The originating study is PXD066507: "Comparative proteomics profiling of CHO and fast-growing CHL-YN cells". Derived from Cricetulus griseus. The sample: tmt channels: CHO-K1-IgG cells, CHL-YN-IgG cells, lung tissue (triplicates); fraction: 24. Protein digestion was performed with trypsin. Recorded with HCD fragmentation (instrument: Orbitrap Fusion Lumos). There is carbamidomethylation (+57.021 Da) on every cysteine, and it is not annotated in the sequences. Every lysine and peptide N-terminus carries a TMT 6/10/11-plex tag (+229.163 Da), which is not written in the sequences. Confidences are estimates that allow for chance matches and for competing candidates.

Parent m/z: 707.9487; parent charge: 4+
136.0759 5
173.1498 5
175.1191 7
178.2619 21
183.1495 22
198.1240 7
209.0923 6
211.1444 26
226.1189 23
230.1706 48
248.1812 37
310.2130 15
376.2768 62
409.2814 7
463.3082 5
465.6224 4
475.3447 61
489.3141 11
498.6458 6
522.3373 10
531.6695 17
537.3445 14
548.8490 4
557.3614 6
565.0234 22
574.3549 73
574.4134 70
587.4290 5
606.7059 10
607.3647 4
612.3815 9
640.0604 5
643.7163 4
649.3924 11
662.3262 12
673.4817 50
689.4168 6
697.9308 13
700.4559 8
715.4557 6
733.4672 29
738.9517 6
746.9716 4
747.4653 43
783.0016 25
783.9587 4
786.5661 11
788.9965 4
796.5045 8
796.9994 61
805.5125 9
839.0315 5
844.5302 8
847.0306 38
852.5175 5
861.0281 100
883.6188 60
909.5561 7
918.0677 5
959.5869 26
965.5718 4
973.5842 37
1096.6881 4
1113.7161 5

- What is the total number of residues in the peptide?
  19 residues.

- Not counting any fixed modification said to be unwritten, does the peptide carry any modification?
  No, none to report.

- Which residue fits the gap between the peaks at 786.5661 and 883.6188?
  The separation is 97.0527, consistent with proline (P) at residue mass 97.0528.

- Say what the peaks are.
  376.2768 -> y1 +K; 475.3447 -> y2 +V; 574.4134 -> y3 +V; 673.4817 -> y4 +V; 786.5661 -> y5 +L; 883.6188 -> y6 +P; 587.4290 -> b1 +K; 844.5302 -> b3 +QE; 1113.7161 -> b5 +LR; 557.3614 -> b5 2+; 697.9308 -> b8 2+ +PPS; 465.6224 -> b8 3+; 747.4653 -> b9 2+ +V; 498.6458 -> b9 3+; 796.9994 -> b10 2+ +V; 531.6695 -> b10 3+; 861.0281 -> b11 2+ +Q; 574.3549 -> b11 3+; 909.5561 -> b12 2+ +P; 606.7059 -> b12 3+; 973.5842 -> b13 2+ +Q; 649.3924 -> b13 3+; 1096.6881 -> b5-NH3; 548.8490 -> b5-NH3 2+; 689.4168 -> b8-NH3 2+; 738.9517 -> b9-NH3 2+; 852.5175 -> b11-NH3 2+; 183.1495 -> internal PL-CO; 198.1240 -> internal QP-CO; 211.1444 -> internal PL; 226.1189 -> internal QP; 310.2130 -> internal PLV; 409.2814 -> internal PLVV; 230.1706 -> intact tag

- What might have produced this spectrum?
  KQELRPPSVVQPQPLVVVK
Probability correct: 99%